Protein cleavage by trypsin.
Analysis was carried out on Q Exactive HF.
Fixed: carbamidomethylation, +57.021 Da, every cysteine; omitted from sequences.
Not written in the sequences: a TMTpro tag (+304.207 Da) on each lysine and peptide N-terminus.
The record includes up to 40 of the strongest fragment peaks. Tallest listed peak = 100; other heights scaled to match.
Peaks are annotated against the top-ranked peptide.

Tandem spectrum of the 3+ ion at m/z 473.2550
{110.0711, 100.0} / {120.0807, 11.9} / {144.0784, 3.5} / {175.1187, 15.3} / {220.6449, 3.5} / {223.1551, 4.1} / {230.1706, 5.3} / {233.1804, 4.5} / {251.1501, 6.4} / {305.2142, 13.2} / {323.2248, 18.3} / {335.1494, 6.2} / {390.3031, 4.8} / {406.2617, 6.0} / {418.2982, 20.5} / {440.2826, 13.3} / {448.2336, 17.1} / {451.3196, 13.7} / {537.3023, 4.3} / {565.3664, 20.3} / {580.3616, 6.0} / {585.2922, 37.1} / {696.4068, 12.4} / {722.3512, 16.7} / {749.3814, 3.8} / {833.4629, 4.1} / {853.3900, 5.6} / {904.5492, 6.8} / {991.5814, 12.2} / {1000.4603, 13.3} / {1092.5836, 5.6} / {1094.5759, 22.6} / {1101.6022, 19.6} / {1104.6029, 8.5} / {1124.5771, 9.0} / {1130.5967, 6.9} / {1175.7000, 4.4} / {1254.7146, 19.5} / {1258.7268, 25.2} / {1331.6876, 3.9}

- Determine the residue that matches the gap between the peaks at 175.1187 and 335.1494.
  Peak-to-peak difference 160.0307; matches cysteine (C) with carbamidomethylation, residue mass 160.0306.

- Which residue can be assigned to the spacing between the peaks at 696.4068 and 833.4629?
  The difference is 137.0561, which corresponds to histidine (H), residue mass 137.0589.

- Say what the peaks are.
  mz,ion
175.12,y1
335.15,y2
448.23,y3
585.29,y4
722.35,y5
853.39,y6
1000.46,y7
418.30,b1
565.37,b2
696.41,b3
833.46,b4
390.30,a1
223.16,internal-HL-CO
251.15,internal-HL
110.07,immonium H
120.08,immonium F
305.21,tag ion

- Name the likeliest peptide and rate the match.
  {"IFMHHLCR": "high, 99%"}

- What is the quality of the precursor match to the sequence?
  We calculate m/z 473.2554, so the error is -0.8 ppm.

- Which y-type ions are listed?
  y1, y2, y3, y4, y5, y6 and y7.

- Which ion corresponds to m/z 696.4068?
  The signal at m/z 696.4068 corresponds to b3, namely the first 3 residues (IFM), charge 1+.